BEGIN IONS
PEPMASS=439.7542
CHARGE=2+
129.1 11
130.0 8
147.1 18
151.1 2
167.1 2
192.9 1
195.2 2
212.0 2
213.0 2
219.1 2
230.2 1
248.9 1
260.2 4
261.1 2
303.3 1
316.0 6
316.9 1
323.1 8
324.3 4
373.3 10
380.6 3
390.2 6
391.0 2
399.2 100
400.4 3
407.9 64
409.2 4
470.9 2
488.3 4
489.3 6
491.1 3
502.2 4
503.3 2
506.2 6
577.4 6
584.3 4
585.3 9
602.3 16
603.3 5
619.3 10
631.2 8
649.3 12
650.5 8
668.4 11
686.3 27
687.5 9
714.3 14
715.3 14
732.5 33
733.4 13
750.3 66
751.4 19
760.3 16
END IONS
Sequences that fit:
#1 KTM(+15.99)ELIK, probability 0.99
Modifications: oxidation on M3
Formula: C38H71N9O12S
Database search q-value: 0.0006
Protein's organism: Bacillus subtilis
Precursor neutral mass: 877.494 Da
Explained peaks: y1 = 147.1; y2 = 260.2; y3 = 373.3; y4 = 502.2; y5 = 649.3; y6 = 750.3; b4 = 506.2; b5 = 619.3; b6 = 732.5; y1-H2O = 129.1; y5-H2O = 631.2; b2-NH3 = 213.0; b4-H2O = 488.3; b4-NH3 = 489.3; b5-NH3 = 602.3; b6-H2O = 714.3; b6-NH3 = 715.3; b5-NH3 13C = 603.3; b6 13C = 733.4; y6 13C = 751.4

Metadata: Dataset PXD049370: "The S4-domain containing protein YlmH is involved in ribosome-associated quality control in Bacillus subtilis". This sample is of Bacillus subtilis subsp. subtilis str. 168 origin. The digest was prepared with trypsin. The mass spectrometer was Q Exactive Plus. Expect fragment mass errors of up to 0.5 m/z.